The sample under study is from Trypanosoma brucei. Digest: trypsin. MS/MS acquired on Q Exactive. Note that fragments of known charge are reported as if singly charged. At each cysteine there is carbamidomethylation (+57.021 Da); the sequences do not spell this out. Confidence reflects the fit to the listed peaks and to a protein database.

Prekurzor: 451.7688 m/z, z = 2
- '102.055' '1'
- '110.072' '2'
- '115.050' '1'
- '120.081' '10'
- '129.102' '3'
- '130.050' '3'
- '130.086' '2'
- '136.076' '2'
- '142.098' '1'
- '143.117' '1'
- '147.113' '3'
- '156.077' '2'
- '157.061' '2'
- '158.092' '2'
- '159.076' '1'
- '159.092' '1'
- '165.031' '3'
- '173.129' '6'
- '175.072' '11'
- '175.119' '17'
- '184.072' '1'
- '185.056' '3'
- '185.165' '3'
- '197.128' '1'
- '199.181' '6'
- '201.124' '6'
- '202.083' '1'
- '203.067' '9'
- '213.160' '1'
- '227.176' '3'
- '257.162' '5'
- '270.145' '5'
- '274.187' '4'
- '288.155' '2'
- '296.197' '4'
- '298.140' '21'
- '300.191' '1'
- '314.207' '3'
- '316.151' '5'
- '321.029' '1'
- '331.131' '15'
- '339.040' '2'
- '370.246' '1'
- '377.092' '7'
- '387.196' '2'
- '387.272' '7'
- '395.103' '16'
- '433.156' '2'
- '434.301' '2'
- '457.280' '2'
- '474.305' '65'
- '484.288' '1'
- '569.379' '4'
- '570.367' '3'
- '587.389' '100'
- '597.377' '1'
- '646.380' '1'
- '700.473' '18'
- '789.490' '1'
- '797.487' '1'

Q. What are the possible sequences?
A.
1. DSILSLVR (confidence 99%)

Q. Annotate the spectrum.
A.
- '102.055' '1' ?
- '110.072' '2' ?
- '115.050' '1' ?
- '120.081' '10' ?
- '129.102' '3' ?
- '130.050' '3' ?
- '130.086' '2' ?
- '136.076' '2' ?
- '142.098' '1' ?
- '143.117' '1' ?
- '147.113' '3' ?
- '156.077' '2' ?
- '157.061' '2' ?
- '158.092' '2' y1-NH3
- '159.076' '1' ?
- '159.092' '1' ?
- '165.031' '3' ?
- '173.129' '6' int SI-CO
- '175.072' '11' a2
- '175.119' '17' y1
- '184.072' '1' ?
- '185.056' '3' b2-H2O
- '185.165' '3' int LV-CO
- '197.128' '1' ?
- '199.181' '6' int IL-CO
- '201.124' '6' int SI
- '202.083' '1' ?
- '203.067' '9' b2
- '213.160' '1' int LV
- '227.176' '3' int IL
- '257.162' '5' y2-NH3
- '270.145' '5' ?
- '274.187' '4' y2
- '288.155' '2' a3
- '296.197' '4' int SIL-H2O
- '298.140' '21' b3-H2O
- '300.191' '1' int SLV
- '314.207' '3' int SIL
- '316.151' '5' b3
- '321.029' '1' ?
- '331.131' '15' ?
- '339.040' '2' ?
- '370.246' '1' y3-NH3
- '377.092' '7' ?
- '387.196' '2' ?
- '387.272' '7' y3
- '395.103' '16' ?
- '433.156' '2' ?
- '434.301' '2' ?
- '457.280' '2' y4-NH3
- '474.305' '65' y4
- '484.288' '1' ?
- '569.379' '4' y5-H2O
- '570.367' '3' y5-NH3
- '587.389' '100' y5
- '597.377' '1' ?
- '646.380' '1' ?
- '700.473' '18' y6
- '789.490' '1' ?
- '797.487' '1' ?

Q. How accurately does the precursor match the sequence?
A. By calculation the m/z is 451.7689, which means an error of -0.3 ppm.